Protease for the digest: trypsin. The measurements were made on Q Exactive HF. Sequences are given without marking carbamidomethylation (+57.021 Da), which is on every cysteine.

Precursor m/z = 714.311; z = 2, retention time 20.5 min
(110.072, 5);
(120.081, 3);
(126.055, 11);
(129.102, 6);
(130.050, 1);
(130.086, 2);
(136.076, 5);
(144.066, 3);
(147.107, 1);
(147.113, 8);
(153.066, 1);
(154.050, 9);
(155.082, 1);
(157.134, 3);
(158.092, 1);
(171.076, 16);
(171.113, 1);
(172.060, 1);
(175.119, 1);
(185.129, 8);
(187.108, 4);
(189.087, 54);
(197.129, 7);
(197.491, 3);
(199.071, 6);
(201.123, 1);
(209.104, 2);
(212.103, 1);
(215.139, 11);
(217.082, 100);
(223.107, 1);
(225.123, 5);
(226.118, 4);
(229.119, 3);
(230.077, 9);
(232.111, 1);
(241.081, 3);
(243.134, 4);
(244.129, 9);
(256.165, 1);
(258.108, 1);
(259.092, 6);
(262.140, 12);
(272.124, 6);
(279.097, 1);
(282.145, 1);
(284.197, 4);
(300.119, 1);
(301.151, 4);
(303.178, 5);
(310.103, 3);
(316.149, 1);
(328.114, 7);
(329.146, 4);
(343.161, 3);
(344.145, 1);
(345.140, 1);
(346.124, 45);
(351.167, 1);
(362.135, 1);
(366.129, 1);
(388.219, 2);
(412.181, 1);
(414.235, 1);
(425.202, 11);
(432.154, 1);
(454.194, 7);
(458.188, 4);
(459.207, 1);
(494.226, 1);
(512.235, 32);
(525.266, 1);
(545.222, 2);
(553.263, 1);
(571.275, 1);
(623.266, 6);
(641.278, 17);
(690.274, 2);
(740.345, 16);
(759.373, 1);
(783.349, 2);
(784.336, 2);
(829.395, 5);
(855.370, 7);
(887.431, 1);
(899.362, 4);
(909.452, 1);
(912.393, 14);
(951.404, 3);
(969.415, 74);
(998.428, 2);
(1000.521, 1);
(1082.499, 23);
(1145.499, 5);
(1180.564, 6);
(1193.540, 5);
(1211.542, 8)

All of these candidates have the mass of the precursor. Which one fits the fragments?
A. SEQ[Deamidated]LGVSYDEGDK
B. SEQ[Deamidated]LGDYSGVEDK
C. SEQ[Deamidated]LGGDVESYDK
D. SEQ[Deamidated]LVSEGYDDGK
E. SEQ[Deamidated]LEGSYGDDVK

Candidate C: SEQ[Deamidated]LGGDVESYDK.

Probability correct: 99%
Annotation:
ion	m/z
y1	147.113
y2	262.140
y3	425.202
y4	512.235
y5	641.278
y6	740.345
y7	855.370
y8	912.393
y9	969.415
y10	1082.499
y11	1211.542
b2	217.082
b3	346.124
b4	459.207
y1-H2O	129.102
y1-NH3	130.086
y2-H2O	244.129
y4-H2O	494.226
y5-H2O	623.266
y9-H2O	951.404
y11-H2O	1193.540
b2-H2O	199.071
b3-H2O	328.114
b9-NH3	899.362
a2	189.087
internal LG	171.113
internal VE-CO	201.123
internal Q[Deamidated]L-CO	215.139
internal VE	229.119
internal GGD	230.077
internal EQ[Deamidated]-H2O	241.081
internal Q[Deamidated]L	243.134
internal EQ[Deamidated]	259.092
internal GDV	272.124
internal YD	279.097
internal VES	316.149
internal GGDV	329.146
internal LGGD	343.161
internal DVE	344.145
internal SYD	366.129
Y immonium	136.076